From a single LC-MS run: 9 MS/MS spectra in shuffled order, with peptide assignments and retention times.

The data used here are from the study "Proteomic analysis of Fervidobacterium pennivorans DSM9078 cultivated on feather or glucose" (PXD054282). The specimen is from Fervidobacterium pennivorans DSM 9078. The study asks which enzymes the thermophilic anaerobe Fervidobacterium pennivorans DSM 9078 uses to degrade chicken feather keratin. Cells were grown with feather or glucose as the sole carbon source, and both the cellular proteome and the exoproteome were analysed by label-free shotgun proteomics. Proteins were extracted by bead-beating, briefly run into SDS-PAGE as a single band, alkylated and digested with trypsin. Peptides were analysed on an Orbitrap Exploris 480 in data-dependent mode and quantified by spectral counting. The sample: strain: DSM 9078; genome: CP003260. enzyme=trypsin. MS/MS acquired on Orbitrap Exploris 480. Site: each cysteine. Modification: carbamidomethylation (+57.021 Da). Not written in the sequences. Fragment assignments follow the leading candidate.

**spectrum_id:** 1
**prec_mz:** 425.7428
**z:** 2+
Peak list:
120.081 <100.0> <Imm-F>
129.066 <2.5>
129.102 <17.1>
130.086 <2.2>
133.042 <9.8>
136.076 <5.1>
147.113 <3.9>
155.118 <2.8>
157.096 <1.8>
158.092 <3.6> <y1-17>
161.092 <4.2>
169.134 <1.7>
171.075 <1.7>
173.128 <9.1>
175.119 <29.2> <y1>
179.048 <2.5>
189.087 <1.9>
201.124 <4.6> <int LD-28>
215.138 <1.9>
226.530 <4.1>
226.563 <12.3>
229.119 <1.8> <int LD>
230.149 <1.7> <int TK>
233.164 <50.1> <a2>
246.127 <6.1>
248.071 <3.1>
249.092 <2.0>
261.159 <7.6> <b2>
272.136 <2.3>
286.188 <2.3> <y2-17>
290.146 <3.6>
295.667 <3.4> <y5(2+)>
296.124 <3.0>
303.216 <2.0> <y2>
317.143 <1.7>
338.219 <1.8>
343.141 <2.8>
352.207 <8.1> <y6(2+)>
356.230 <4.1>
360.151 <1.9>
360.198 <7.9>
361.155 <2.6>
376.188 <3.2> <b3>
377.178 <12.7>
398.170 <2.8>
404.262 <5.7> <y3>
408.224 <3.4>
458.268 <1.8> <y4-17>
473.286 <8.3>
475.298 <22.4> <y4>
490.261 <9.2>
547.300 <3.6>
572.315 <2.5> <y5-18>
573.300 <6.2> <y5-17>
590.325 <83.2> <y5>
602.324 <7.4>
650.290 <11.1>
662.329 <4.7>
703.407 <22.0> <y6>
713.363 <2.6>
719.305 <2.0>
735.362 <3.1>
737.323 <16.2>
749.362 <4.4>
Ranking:
1. FLDATKR (high)
RT: 19.1 min

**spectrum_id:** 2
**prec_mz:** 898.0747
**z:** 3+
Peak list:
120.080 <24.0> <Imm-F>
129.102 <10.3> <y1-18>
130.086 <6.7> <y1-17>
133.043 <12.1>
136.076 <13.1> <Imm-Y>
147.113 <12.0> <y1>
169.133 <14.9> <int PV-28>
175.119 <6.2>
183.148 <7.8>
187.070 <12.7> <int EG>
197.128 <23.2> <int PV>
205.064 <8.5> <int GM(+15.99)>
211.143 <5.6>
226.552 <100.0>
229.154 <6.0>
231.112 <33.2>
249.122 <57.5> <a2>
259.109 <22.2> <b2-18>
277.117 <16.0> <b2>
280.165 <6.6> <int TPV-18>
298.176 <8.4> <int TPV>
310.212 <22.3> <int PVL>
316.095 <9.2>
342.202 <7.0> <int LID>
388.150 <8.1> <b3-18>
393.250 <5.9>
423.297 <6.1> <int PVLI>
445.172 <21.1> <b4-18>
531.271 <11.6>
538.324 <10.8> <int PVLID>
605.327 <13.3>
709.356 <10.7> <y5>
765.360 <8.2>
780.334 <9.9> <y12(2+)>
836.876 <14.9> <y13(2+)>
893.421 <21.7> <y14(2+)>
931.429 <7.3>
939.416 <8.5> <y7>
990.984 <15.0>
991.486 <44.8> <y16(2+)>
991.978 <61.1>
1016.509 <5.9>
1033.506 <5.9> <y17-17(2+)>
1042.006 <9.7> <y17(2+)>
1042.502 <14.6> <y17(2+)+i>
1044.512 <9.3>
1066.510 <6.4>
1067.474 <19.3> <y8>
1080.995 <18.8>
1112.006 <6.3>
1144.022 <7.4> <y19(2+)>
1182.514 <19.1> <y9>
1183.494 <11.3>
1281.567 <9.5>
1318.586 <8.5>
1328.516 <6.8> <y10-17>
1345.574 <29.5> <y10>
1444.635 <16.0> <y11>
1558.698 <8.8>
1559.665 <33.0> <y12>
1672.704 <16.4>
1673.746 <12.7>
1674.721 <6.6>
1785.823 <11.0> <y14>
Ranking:
1. EFEGM(+15.99)TPVLIDVYDQN(+0.98)DNRYEK (fairly high)
2. EFEGM(+15.99)TPVLIDVYDQNDN(+0.98)RYEK (very low)
3. EFEGM(+15.99)TPVLIDVYDQ(+0.98)NDNRYEK (very low)
The doubt is over which residue is modified.
RT: 74.7 min

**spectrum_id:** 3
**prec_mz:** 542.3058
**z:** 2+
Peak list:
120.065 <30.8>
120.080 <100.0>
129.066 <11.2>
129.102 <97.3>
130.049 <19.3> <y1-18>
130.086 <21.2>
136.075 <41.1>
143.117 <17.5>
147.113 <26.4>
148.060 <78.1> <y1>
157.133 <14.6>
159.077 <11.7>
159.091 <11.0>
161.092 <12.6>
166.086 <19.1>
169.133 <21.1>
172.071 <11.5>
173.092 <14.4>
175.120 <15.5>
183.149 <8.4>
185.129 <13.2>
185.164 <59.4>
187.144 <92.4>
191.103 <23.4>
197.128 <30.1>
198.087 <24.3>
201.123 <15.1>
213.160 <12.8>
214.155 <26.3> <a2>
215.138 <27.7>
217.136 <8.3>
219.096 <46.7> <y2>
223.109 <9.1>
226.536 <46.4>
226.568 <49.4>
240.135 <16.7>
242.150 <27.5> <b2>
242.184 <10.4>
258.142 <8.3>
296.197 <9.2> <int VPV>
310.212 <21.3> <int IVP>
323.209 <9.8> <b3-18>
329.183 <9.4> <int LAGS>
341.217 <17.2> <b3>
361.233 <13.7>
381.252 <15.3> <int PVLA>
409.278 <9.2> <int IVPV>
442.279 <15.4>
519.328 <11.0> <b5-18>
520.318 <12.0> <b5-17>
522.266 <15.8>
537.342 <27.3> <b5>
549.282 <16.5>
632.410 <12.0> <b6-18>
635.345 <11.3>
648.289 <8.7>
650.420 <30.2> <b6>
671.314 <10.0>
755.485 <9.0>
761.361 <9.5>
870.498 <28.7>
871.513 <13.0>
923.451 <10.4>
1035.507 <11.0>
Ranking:
1. QIVPVLAGSAE (high)
RT: 73.8 min

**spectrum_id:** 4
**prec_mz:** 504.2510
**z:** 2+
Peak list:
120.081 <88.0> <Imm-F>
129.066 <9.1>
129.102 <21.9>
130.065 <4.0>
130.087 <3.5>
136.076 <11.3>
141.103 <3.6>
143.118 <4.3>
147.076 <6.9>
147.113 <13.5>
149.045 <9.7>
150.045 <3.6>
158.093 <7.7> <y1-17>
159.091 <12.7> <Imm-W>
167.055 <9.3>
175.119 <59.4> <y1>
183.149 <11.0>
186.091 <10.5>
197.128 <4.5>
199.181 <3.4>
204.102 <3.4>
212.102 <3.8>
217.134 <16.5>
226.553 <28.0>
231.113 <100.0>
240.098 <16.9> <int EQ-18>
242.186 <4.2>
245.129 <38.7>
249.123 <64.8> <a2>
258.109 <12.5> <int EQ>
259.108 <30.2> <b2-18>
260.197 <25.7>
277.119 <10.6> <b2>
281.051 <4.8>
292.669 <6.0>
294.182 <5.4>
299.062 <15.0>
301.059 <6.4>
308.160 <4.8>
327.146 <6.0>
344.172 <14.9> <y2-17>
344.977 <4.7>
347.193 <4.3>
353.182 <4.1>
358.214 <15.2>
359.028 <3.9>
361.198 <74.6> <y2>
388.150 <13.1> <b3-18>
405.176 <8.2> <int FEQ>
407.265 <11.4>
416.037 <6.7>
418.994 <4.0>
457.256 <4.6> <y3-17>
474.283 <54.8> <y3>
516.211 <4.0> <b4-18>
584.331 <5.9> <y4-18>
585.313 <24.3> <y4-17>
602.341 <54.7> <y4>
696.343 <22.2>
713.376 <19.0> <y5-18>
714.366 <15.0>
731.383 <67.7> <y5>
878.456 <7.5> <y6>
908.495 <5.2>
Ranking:
1. EFEQLWR (high)
RT: 65.7 min

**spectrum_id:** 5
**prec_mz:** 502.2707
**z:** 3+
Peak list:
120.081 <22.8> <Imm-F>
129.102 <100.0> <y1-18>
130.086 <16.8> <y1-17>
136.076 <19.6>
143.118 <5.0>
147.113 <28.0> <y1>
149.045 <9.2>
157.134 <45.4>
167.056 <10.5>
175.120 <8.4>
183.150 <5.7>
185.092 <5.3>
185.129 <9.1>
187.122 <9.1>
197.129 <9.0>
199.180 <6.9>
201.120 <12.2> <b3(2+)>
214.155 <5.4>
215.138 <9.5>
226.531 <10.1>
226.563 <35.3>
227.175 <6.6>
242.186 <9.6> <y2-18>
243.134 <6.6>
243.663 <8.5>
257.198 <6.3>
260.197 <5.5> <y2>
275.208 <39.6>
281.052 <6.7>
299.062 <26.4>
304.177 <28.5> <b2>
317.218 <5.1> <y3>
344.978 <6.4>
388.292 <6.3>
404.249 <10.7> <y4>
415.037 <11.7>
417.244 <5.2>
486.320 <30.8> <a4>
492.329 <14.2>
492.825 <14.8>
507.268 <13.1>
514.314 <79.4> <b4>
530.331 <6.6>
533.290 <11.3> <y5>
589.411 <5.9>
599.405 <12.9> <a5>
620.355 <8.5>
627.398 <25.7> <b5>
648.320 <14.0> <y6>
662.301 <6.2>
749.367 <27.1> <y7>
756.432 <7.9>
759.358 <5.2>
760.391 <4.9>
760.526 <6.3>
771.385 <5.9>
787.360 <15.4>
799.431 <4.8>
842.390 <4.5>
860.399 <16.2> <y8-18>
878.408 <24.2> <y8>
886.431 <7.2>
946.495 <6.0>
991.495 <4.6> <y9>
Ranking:
1. RFPIIETDESGIK (high)
RT: 54.9 min

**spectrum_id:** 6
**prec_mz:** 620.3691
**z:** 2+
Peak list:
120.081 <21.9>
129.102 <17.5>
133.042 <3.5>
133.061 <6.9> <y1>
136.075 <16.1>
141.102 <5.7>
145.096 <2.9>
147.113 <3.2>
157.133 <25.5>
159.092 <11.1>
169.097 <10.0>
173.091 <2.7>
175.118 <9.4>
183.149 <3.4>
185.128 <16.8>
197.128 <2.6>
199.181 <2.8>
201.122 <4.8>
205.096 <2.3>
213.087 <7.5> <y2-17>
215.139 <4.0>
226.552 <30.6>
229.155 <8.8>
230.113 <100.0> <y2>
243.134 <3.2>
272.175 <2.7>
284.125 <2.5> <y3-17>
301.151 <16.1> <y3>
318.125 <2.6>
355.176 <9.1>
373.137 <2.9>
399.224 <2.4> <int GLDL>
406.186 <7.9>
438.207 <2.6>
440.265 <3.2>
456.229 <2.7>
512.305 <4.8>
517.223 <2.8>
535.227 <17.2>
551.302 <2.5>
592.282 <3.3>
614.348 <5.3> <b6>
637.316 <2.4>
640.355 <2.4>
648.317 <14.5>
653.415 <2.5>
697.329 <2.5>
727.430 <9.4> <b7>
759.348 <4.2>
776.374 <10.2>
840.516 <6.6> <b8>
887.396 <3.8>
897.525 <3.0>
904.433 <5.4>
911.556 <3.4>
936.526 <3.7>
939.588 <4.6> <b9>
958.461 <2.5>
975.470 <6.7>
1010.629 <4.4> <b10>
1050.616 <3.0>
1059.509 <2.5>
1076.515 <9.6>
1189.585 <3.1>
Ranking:
1. SKGLDLILVAPN (high)
RT: 79.2 min

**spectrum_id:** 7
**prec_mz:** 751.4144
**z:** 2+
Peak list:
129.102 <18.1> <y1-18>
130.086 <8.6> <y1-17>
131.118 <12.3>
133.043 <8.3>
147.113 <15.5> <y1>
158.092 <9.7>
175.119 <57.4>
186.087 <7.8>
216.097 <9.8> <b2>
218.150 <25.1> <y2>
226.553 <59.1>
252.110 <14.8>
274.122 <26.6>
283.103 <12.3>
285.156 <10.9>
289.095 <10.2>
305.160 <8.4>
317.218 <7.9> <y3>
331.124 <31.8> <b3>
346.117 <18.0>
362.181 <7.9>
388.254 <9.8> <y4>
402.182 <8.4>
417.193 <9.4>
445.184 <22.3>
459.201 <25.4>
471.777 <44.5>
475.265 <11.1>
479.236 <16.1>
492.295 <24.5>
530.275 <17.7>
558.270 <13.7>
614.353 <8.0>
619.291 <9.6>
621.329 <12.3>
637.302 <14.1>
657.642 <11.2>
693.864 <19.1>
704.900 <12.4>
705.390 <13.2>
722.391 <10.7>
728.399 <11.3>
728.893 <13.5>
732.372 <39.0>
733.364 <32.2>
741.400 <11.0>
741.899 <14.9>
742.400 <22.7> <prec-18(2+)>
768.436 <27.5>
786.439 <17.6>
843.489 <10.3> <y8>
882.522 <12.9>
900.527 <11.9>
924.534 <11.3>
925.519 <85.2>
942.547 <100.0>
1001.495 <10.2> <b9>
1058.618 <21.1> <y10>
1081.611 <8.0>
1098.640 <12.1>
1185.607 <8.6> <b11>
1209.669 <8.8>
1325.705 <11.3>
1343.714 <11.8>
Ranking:
1. TNDLSKDNILAVAK (high)
RT: 50.8 min

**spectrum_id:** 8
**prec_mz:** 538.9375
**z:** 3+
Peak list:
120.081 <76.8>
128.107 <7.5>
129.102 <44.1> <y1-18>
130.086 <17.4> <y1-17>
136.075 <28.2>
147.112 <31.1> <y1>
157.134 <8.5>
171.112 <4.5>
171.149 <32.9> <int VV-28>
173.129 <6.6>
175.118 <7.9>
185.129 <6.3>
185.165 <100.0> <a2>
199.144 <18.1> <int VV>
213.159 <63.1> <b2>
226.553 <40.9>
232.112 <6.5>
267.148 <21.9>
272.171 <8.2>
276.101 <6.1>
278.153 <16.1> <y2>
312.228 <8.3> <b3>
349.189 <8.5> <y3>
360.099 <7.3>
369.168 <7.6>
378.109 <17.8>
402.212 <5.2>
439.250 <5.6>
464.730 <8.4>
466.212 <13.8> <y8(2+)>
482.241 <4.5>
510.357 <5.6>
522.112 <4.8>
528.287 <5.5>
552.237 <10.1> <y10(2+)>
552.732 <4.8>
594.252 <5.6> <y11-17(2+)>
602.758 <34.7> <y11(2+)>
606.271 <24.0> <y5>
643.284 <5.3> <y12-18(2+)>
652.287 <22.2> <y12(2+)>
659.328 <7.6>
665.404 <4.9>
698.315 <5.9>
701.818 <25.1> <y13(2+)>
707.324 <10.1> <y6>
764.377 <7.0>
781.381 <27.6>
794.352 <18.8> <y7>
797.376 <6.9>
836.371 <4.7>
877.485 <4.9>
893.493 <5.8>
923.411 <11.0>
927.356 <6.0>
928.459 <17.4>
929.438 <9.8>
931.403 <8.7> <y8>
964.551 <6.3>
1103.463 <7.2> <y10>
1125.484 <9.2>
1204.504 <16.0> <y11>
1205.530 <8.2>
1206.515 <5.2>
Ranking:
1. VLVVTGDHSTPCAMK (high)
RT: 36.1 min

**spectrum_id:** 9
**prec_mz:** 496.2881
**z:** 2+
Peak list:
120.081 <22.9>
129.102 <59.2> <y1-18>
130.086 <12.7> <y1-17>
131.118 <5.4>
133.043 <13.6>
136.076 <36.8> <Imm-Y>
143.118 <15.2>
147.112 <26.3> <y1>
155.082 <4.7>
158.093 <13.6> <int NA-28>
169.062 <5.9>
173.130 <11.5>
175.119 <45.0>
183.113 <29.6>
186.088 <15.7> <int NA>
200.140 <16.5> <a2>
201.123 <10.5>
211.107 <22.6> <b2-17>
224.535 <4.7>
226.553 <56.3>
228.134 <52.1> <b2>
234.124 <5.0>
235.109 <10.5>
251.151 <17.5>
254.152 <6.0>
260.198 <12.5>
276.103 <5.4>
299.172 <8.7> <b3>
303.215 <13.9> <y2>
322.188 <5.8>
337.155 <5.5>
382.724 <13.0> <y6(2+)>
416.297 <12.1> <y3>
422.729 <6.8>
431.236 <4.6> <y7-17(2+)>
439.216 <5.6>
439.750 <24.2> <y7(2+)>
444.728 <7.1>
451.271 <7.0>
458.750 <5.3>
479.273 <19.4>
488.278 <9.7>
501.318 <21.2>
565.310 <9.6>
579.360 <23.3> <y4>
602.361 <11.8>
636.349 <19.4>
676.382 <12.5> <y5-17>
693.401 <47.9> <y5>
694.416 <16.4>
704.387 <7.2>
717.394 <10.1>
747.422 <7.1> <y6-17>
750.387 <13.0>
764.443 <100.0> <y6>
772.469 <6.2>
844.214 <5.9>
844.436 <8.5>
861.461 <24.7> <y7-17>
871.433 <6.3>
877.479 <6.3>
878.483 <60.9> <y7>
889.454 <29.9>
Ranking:
1. LNANYLRK (high)
RT: 34.1 min